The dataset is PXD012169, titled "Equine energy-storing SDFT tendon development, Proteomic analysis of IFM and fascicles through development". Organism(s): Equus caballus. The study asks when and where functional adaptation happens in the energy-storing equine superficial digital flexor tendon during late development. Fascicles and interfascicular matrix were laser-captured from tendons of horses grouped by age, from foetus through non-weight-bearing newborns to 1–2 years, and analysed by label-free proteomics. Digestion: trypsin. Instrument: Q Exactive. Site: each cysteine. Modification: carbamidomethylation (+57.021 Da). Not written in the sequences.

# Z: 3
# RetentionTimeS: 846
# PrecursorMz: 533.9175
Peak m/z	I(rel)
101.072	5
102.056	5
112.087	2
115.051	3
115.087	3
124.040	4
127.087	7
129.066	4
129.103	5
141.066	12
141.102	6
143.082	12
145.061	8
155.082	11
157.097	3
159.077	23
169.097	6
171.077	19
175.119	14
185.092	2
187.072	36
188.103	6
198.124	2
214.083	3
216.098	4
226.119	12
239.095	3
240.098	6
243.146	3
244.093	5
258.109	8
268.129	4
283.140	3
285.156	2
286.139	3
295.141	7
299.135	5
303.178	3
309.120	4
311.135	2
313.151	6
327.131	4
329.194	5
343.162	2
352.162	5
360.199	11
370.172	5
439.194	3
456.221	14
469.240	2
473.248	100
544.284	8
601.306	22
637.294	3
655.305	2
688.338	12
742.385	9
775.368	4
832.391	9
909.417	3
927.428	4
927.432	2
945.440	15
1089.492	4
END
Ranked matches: {"GEVGPAGSP(ox)GSSGAP(ox)GQR": "90%"}
Mods: oxidation on P9 and oxidation on P15
Calculated mass: 1598.7285 Da
Precursor mass error: +1.4 ppm
Intensity explained: 83%
Backbone bonds with an ion: 14 of 17
Organism: Equus caballus
Precursor neutral mass: 1598.731 Da
Residues the ladder does not order: G1-E2, P5-A6, G7-S8
Ion assignments:
175.119 → y1 +R
303.178 → y2 +Q
360.199 → y3 +G
473.248 → y4 +P(ox)
544.284 → y5 +A
601.306 → y6 +G
688.338 → y7 +S
775.368 → y8 +S
832.391 → y9 +G
945.440 → y10 +P(ox)
1089.492 → y12 +GS
187.072 → b2 +GE
286.139 → b3 +V
343.162 → b4 +G
655.305 → b8
456.221 → y4-NH3
927.428 → y10-H2O
268.129 → b3-H2O
637.294 → b8-H2O
159.077 → a2
127.087 → internal GP-CO
129.066 → internal AG
129.103 → internal VG-CO
141.102 → internal PA-CO
143.082 → internal P(ox)G-CO
145.061 → internal GS
155.082 → internal GP
157.097 → internal VG
169.097 → internal PA
171.077 → internal P(ox)G
185.092 → internal AP(ox)
216.098 → internal AGS
226.119 → internal GPA
240.098 → internal GSP(ox)-H2O
258.109 → internal GSP(ox)
283.140 → internal GPAG
299.135 → internal P(ox)GQ
313.151 → internal PAGS
370.172 → internal AP(ox)GQ
101.072 → imm. Q
102.056 → imm. E
112.087 → imm. R-NH3